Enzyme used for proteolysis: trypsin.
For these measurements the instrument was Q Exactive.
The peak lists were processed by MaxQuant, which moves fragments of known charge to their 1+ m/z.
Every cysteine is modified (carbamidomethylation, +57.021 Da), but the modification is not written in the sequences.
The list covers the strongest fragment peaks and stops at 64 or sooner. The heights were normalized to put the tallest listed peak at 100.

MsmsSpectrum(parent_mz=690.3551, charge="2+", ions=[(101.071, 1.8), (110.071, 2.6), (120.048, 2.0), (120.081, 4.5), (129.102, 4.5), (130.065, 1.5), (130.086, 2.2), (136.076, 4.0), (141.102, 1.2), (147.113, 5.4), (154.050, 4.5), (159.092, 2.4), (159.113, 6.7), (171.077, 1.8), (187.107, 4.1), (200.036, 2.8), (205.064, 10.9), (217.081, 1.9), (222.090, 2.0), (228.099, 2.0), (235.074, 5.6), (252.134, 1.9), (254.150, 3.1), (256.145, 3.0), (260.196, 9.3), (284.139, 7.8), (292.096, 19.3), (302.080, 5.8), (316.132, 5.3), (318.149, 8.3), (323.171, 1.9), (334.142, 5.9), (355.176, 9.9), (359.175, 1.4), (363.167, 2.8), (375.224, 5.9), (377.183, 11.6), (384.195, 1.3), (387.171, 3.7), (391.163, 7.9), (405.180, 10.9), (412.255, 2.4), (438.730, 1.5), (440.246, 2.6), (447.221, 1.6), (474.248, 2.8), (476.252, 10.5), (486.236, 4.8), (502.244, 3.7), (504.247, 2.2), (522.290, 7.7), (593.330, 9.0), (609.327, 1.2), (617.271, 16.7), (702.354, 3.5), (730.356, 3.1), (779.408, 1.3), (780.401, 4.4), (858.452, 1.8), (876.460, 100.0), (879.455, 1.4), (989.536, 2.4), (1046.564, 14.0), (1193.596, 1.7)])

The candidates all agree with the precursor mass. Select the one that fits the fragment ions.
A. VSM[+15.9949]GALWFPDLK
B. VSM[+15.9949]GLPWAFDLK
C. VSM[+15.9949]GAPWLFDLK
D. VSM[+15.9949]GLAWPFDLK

Chosen: B (VSM[+15.9949]GLPWAFDLK). b and y ions matched: 9 for A, 15 for B, 10 for C and 13 for D.

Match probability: 99%
Explained peaks: {"120.081": "immonium F", "129.102": "y1-H2O", "130.086": "y1-NH3", "147.113": "y1", "159.092": "immonium W", "159.113": "a2", "187.107": "b2", "205.064": "internal M[+15.9949]G", "235.074": "internal SM[+15.9949]", "256.145": "internal PW-CO", "260.196": "y2", "284.139": "internal PW", "292.096": "internal SM[+15.9949]G", "316.132": "b3-H2O", "318.149": "internal M[+15.9949]GL", "334.142": "b3", "355.176": "internal PWA", "363.167": "a4", "375.224": "y3", "391.163": "b4", "405.180": "internal SM[+15.9949]GL", "438.730": "y7²⁺", "440.246": "b5-CH4SO", "447.221": "internal AFDL", "476.252": "a5", "486.236": "b5-H2O", "502.244": "internal PWAF", "504.247": "b5", "522.290": "y4", "593.330": "y5", "617.271": "internal PWAFD", "730.356": "internal PWAFDL", "779.408": "y6", "858.452": "y7-H2O", "876.460": "y7", "989.536": "y8", "1046.564": "y9", "1193.596": "y10"}